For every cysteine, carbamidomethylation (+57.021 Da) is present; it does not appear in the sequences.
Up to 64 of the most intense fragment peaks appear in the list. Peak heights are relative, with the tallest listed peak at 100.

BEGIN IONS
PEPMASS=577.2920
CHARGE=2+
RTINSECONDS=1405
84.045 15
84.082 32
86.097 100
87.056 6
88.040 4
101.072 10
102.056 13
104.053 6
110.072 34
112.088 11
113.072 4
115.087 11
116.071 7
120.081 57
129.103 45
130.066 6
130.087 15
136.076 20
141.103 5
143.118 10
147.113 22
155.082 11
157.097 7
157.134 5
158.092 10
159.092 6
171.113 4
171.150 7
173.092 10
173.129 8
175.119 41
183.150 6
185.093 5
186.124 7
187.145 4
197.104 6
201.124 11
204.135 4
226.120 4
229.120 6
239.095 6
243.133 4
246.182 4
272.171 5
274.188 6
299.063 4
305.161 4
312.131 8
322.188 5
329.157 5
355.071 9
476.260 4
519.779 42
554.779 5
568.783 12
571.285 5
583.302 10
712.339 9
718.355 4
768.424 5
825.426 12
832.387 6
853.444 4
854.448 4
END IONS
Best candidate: DGRLEFNFR (99%)
Mods: none; Chemical formula: C51H76N16O15; Theoretical neutral mass: 1152.5676 Da; Error: +1.6 ppm; Bonds covered: 7 of 8; Taxon: Nitrospira moscoviensis; Precursor neutral mass: 1152.569 Da
Fragment annotation: 84.045 (imm. E-H2O), 86.097 (imm. L/I), 87.056 (imm. N), 88.040 (a(1)), 102.056 (imm. E), 112.088 (imm. R-NH3), 120.081 (imm. F), 158.092 (y(1)-NH3), 175.119 (y(1)), 243.133 (int LE), 305.161 (y(2)-NH3), 312.131 (b(3)-NH3), 322.188 (y(2)), 329.157 (b(3)), 519.779 (y(8)++), 568.783 (prec-NH3++), 571.285 (b(5)), 583.302 (y(4)), 712.339 (y(5)), 718.355 (b(6)), 825.426 (y(6)), 832.387 (b(7))

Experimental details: The biological source of the sample is Nitrospira moscoviensis. The sample: strain: M-1; genome: NZ_CP011801.1; material: cells; medium: NOB mineral salts medium with nitrite; setting: membrane bioreactor, steady state; extract: membrane protein fraction (DDM solubilised). Proteolytic enzyme: trypsin. The data come from Q Exactive.